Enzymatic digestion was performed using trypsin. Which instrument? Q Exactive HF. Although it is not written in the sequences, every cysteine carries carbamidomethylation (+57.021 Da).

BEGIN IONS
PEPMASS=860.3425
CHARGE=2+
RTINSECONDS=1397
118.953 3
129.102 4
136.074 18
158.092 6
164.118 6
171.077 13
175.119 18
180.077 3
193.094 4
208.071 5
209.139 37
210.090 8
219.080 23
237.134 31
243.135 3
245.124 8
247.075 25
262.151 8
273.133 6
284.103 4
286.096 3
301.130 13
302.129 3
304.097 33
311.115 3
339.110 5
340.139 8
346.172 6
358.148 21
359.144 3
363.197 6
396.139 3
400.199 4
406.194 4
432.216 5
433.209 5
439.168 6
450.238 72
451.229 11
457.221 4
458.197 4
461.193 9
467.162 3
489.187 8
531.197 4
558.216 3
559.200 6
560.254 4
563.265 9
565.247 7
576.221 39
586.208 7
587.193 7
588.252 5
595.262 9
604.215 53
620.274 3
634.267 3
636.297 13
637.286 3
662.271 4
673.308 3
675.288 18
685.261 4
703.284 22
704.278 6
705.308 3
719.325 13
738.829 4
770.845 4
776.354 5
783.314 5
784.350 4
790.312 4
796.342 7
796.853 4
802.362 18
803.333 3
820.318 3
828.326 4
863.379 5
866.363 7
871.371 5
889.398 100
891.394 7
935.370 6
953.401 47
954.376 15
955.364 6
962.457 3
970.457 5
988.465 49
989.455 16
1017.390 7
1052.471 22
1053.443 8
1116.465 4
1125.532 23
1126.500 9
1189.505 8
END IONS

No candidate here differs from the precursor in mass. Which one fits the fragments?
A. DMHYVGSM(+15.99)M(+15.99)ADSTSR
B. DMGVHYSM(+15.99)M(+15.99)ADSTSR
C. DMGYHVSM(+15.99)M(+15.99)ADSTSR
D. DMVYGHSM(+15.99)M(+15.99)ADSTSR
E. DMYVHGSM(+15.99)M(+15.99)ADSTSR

C, i.e. DMGYHVSM(+15.99)M(+15.99)ADSTSR. Matches among the b and y ions: 10 for A, 11 for B, 14 for C, 10 for D and 10 for E.

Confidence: confident, 99%
Interpreted peaks: 136.07 [imm(Y)]; 158.09 [y1-NH3]; 175.12 [y1]; 219.08 [a2]; 245.12 [y2-NH3]; 247.08 [b2]; 262.15 [y2]; 304.10 [b3]; 346.17 [y3-NH3]; 358.15 [int GYH]; 363.20 [y3]; 400.20 [int YHV]; 432.22 [y4-H2O]; 433.21 [y4-NH3]; 439.17 [a4]; 450.24 [y4]; 457.22 [int GYHV]; 467.16 [b4]; 565.25 [y5]; 576.22 [a5]; 586.21 [b5-H2O]; 604.22 [b5]; 636.30 [y6]; 675.29 [a6]; 703.28 [b6]; 790.31 [b7]; 866.36 [y8-CH4SO]; 953.40 [y9-CH4SO]; 1017.39 [y9]; 1052.47 [y10-CH4SO]; 1116.47 [y10]